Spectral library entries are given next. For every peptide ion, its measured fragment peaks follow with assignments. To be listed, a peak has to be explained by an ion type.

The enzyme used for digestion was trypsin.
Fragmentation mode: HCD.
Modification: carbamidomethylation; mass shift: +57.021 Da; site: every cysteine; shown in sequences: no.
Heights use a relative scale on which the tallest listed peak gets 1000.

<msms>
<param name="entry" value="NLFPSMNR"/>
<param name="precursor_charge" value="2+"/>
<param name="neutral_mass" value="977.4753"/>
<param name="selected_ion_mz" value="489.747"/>
<x>104.053 120.081 175.120 200.140 228.135 302.649 357.197 375.204 507.237 587.264 604.288 751.356</x>
<abundance>43 674 103 1000 326 107 36 121 60 56 643 345</abundance>
<annotation>"imm(M)" "imm(F)" "y1+" "a2+" "b2+" "y5++" "b3-H2O+" "b3+" "y4+" "y5-NH3+" "y5+" "y6+"</annotation>
</msms>
Assignment confidence: very likely

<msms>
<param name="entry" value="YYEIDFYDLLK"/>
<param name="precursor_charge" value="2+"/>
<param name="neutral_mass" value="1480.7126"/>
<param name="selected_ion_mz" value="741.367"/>
<x>215.140 227.177 235.108 243.135 260.197 263.104 265.119 293.114 299.140 327.135 340.151 358.160 373.281 376.189 392.182 426.166 456.179 488.308 541.189 651.373 798.440 913.471 1026.547 1137.588 1155.586 1318.661</x>
<abundance>60 35 35 33 99 48 74 112 1000 291 46 33 79 31 37 109 140 126 85 84 107 255 196 37 208 68</abundance>
<annotation>"int EI-CO" "int LL" "int DF-CO" "int EI" "y2+" "int DF" "int YE-CO" "int YE" "a2+" "b2+" "int EID-H2O" "int EID" "y3+" "int IDF" "int YDL" "int DFY" "b3+" "y4+" "int DFYD" "y5+" "y6+" "y7+" "y8+" "y9-H2O+" "y9+" "y10+"</annotation>
</msms>
Assignment confidence: near certain

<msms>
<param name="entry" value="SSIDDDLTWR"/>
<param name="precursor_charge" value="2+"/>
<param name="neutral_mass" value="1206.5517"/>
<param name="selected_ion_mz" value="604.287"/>
<x>147.077 159.092 175.072 175.119 270.146 462.247 517.259 575.338 690.360 805.381 920.411 1033.499</x>
<abundance>288 230 199 148 100 155 108 249 212 527 1000 258</abundance>
<annotation>"a2+" "imm(W)" "b2+" "y1+" "b3-H2O+" "y3+" "y8++" "y4+" "y5+" "y6+" "y7+" "y8+"</annotation>
</msms>
Assignment confidence: near certain